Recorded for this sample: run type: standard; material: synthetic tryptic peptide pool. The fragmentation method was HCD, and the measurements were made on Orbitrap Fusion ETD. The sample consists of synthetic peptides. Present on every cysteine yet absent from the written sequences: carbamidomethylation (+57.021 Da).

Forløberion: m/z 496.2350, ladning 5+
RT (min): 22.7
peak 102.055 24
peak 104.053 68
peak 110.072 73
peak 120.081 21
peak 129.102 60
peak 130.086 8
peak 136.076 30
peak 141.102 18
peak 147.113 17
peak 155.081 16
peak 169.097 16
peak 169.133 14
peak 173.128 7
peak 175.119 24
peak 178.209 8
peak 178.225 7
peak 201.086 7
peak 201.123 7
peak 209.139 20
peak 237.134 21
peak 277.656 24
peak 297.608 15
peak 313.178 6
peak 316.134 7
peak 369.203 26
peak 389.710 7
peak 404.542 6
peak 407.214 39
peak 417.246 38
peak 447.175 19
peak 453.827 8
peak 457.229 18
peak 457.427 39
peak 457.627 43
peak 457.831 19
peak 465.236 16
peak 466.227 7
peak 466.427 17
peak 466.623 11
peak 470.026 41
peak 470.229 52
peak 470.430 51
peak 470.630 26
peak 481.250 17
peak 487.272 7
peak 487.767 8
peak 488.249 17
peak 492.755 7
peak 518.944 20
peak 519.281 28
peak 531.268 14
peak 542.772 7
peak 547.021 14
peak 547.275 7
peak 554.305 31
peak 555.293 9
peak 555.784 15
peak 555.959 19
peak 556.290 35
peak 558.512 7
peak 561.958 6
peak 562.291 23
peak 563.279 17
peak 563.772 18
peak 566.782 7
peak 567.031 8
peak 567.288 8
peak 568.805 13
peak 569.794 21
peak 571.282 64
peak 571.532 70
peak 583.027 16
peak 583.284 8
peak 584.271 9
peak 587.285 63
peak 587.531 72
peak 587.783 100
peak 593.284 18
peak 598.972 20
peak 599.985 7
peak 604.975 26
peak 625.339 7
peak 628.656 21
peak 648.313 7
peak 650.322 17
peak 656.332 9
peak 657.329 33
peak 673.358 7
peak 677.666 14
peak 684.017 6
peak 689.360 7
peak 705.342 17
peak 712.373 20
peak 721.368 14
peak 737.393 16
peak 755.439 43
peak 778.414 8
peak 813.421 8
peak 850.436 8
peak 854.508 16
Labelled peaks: imm. E at 102.055; imm. M at 104.053; imm. H at 110.072; y1+ at 175.119; y4++ at 277.656; y5++ at 313.178; b3+ at 316.134; y7++ at 407.214; y3+ at 417.246; b4+ at 447.175; y12+++ at 481.250; y13+++ at 518.944; y13+++ isotope at 519.281; y4+ at 554.305; y14+++ at 561.958; y10-H2O++ at 584.271; y10++ at 593.284; y15+++ at 604.975; y5+ at 625.339; y16+++ at 628.656; y11-H2O++ at 648.313; y11++ at 657.329; y17+++ at 677.666; y6+ at 712.373; y12++ at 721.368; y7+ at 813.421
Likeliest peptide: M[+15.9949]PAMM[+15.9949]AEELKKEQDTSAHLER
Probability: 50%
Not ruled out: MPAM[+15.9949]M[+15.9949]AEELKKEQDTSAHLER (35%); M[+15.9949]PAM[+15.9949]MAEELKKEQDTSAHLER (10%)
Neutral mass: 2476.139 Da